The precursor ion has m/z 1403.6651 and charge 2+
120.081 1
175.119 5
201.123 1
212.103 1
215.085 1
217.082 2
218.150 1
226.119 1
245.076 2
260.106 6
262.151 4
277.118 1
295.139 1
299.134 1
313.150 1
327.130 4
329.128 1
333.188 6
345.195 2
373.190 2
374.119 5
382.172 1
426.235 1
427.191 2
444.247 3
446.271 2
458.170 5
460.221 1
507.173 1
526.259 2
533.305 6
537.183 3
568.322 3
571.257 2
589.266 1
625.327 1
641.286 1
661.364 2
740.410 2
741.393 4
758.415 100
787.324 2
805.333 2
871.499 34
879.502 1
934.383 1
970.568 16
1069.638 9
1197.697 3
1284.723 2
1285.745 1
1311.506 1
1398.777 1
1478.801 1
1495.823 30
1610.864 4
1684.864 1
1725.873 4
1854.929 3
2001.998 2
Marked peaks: y7 at 758.42, y8 at 871.50, y14 at 1495.82, y9 at 970.57, y10 at 1069.64, y3 at 333.19, b3 at 260.11, y5 at 533.31, y1 at 175.12, y16 at 1725.87, y2 at 262.15, y15 at 1610.86, internal DPN at 327.13, y7-17 at 741.39, y17 at 1854.93, y11 at 1197.70, internal SE at 217.08, y12 at 1284.72, b6-18 at 571.26, y4 at 446.27, internal PNSQ at 427.19, internal ED at 245.08, y7-18 at 740.41, a4 at 345.20, b8 at 805.33, b8-18 at 787.32, internal PNSQV at 526.26, b4 at 373.19, y18 at 2002.00, y6 at 661.36, internal PNS at 299.13, internal PN at 212.10, b6 at 589.27, b12 at 1311.51, internal EF at 277.12, internal PNSQVV at 625.33, b5 at 460.22, internal LPQS at 426.24, internal PQ at 226.12, internal PQS at 313.15, internal FEDD at 507.17, y13 at 1398.78, internal PQS-18 at 295.14, internal LS at 201.12, y14-17 at 1478.80, imm. F at 120.08
Best match: AGMLSESEFEDDPNSQVVLPQSLASR, 0.99
Mods: none | Molecular formula: C118H188N32O45S | Bond coverage: 22 of 25 | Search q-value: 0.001 | Observed mass: 2805.316 Da

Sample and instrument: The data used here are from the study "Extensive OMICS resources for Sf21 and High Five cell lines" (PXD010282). Organisms in this study: Spodoptera frugiperda and Trichoplusia ni. Sample conditions: strain: Sf21; material: cells; extract: tryptic peptides, high pH reversed-phase prefractionated; method: MaxQuant Andromeda peak list, HCD FTMS. Digestion enzyme: trypsin. Fragment m/z values are singly charged equivalents where a charge could be assigned, and as recorded otherwise.